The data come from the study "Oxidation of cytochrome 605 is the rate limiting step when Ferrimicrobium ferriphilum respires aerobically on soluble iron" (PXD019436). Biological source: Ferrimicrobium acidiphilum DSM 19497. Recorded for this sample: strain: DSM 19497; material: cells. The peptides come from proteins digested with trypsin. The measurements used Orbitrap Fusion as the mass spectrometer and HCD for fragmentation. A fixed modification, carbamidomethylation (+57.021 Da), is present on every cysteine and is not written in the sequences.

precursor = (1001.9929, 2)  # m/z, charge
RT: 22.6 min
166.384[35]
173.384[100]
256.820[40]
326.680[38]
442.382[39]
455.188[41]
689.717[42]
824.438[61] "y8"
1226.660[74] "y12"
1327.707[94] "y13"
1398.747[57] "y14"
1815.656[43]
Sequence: SSSTNQATSTTISGIGTPHR
Confidence: 60%